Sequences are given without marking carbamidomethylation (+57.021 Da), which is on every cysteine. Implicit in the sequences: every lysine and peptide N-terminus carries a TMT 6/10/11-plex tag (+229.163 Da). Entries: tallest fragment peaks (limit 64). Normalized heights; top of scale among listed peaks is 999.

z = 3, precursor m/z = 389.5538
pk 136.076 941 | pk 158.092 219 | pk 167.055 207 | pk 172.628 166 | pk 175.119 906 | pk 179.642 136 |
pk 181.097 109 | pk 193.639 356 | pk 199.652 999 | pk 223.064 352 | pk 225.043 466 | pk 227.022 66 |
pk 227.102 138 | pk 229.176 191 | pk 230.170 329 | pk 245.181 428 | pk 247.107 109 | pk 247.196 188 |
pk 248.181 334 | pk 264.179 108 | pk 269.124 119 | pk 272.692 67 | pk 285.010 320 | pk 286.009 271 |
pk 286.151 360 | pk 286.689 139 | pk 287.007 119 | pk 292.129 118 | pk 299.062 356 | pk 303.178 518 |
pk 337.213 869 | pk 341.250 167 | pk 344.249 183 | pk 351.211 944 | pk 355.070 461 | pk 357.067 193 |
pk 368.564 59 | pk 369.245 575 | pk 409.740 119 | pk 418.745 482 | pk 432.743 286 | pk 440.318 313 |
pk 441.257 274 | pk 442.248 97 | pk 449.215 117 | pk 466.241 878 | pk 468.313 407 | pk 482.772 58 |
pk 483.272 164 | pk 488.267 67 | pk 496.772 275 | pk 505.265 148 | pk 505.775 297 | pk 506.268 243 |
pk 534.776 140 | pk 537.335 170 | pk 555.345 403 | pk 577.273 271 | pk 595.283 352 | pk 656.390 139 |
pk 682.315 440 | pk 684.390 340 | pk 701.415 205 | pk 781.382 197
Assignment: RVSEYQR
Estimated probability: 99%
Competing matches: -
Mods: only the fixed ones
Formula: C47[13C]4H84N15[15N]O15
Matched intensity: 46%
Bonds covered: 6 of 6
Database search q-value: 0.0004
Organism: Homo sapiens
Observed mass: 1165.640 Da
Fragment matches: 175.12 = y1+, 303.18 = y2+, 466.24 = y3+, 595.28 = y4+, 682.32 = y5+, 781.38 = y6+, 193.64 = b1++, 286.69 = b3++, 701.42 = b4+, 351.21 = b4++, 432.74 = b5++, 496.77 = b6++, 158.09 = y1-NH3+, 286.15 = y2-NH3+, 449.22 = y3-NH3+, 577.27 = y4-H2O+, 468.31 = b2-NH3+, 555.35 = b3-NH3+, 684.39 = b4-NH3+, 292.13 = int YQ, 136.08 = imm(Y), 230.17 = intact tag

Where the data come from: Organism(s): Homo sapiens. Recorded for this sample: material: lung tissue; clinical group: never-smoker lung adenocarcinoma without EGFR or ALK alteration; extract: tryptic peptides, high-pH reversed-phase fraction, global proteome; fraction: 2. Cleaved with trypsin. Tandem mass spectra were obtained on Q Exactive by means of HCD fragmentation.